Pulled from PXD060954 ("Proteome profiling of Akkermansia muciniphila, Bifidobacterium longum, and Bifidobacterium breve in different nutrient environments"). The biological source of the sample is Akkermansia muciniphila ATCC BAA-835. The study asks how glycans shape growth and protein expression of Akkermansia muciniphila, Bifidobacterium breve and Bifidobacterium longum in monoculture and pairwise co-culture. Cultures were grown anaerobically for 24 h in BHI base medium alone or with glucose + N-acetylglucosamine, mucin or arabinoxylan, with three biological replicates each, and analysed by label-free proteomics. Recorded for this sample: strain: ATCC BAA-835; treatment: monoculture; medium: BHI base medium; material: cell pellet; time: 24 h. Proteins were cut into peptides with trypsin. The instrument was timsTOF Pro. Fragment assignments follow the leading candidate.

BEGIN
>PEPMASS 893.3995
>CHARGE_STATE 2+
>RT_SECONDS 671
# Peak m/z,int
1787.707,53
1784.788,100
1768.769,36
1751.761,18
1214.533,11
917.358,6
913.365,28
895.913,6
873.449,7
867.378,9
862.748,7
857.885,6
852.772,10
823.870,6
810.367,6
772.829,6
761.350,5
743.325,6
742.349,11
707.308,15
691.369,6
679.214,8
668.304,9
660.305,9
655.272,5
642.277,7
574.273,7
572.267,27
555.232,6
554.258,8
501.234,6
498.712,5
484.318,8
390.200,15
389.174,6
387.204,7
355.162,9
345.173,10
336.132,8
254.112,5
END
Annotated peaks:
  913.37 y7
  1214.53 y10 +STI
  707.31 y12++ +QA
  857.89 y15++ +ATE
  501.23 b5
  572.27 b6 +A
  355.16 b4-H2O
  554.26 b6-H2O
  555.23 b6-NH3
  642.28 b7-NH3
  742.35 b8-H2O
  743.33 b8-NH3
Likeliest peptide: AATEQASTIC(+57.02)DYAQEK, highly likely
Molecular formula: C73H116N20O30S; Theoretical neutral mass: 1784.7887 Da; Precursor mass error: -2.4 ppm; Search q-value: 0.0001; Source protein: DUF883 domain-containing protein (Amuc_0162, B2ULW2); Protein's organism: Akkermansia muciniphila; Measured neutral mass: 1784.784 Da; Order taken from the database: A2-E4, S7-I9, C10-K16